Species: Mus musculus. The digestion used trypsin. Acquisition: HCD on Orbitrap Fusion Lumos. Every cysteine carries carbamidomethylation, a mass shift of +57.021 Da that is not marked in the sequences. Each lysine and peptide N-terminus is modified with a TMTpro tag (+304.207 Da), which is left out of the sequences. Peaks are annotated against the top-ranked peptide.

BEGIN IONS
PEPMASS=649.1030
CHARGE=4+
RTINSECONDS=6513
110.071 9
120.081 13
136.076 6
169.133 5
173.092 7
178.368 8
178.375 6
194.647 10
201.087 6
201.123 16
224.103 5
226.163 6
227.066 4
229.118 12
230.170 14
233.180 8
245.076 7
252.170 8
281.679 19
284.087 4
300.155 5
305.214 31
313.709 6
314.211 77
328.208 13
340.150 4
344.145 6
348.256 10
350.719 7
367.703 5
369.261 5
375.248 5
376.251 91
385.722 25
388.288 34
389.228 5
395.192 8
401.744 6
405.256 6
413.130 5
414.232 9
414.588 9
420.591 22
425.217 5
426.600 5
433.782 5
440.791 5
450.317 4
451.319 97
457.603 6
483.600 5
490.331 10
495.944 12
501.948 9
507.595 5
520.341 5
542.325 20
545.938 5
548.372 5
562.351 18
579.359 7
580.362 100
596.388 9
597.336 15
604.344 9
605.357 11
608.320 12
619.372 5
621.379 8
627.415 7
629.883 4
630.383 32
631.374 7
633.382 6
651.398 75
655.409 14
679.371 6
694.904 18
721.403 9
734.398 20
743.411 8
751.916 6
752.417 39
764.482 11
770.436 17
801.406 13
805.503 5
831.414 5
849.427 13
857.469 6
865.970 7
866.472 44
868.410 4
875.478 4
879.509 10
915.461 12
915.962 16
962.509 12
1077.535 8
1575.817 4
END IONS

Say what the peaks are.
451.319  y1 +K
226.163  y1++
580.362  y2 +E
651.398  y3 +A
764.482  y4 +L
879.509  y5 +D
376.251  b1 +A
868.410  b5
679.371  b7++ +GK
801.406  b9++ +ED
915.461  b11++ +LD
562.351  y2-H2O
281.679  y2-H2O++
633.382  y3-H2O
542.325  b3-H3PO4
655.409  b4-H3PO4
770.436  b5-H3PO4
630.383  b7-H3PO4++
694.904  b8-H3PO4++
752.417  b9-H3PO4++
849.427  b10-NH3++
866.472  b11-H3PO4++
348.256  a1
173.092  internal AE-CO
201.087  internal AE
201.123  internal ID-CO
227.066  internal ED-H2O
229.118  internal ID
245.076  internal ED
300.155  internal DLA
344.145  internal DLD
490.331  internal GK
605.357  internal DGK
619.372  internal GKE
734.398  internal DGKE
305.214  tag ion
915.962  b11++ isotope

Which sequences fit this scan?
APS(ph)IDGKEDLDLAEK, almost certain

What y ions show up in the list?
y1, y2, y3, y4 and y5.

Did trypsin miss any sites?
1 missed: after K7.

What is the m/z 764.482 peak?
The signal at m/z 764.482 corresponds to y4, namely the last 4 residues (LAEK), charge 1+.